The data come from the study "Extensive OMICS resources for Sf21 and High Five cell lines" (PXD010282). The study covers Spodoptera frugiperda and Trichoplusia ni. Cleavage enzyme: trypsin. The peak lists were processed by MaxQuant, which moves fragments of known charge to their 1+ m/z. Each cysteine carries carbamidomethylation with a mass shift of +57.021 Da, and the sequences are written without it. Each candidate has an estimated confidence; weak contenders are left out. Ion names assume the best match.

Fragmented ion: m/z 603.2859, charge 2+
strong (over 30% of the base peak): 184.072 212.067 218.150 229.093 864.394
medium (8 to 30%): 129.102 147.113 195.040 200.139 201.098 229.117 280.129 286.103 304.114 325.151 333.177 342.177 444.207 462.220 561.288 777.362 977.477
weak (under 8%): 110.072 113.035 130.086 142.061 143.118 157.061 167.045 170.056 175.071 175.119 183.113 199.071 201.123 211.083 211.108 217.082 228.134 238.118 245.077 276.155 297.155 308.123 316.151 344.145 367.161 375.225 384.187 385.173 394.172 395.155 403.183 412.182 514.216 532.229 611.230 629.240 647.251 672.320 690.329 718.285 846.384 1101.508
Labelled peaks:
  147.113 y1+ +K
  218.150 y2+ +A
  333.177 y3+ +D
  462.220 y4+ +E
  561.288 y5+ +V
  690.329 y6+ +E
  777.362 y7+ +S
  864.394 y8+ +S
  977.477 y9+ +I
  229.093 b2+ +NN
  342.177 b3+ +I
  129.102 y1-H2O+
  130.086 y1-NH3+
  200.139 y2-H2O+
  201.123 y2-NH3+
  316.151 y3-NH3+
  444.207 y4-H2O+
  672.320 y6-H2O+
  846.384 y8-H2O+
  211.083 b2-H2O+
  212.067 b2-NH3+
  325.151 b3-NH3+
  412.182 b4-NH3+
  201.098 a2+
  157.061 internal SS-H2O
  175.071 internal SS
  199.071 internal SE-H2O
  211.108 internal EV-H2O
  217.082 internal SE
  228.134 internal NI
  229.117 internal EV
  245.077 internal ED
  286.103 internal SSE-H2O
  304.114 internal SSE
  344.145 internal VED
  403.183 internal SSEV
First choice: NNISSEVEDAK (confidence 99%)
Mass error: +0.1 ppm | Intensity explained: 78% | Bonds covered: 9 of 10 | Stretches of unproven order: none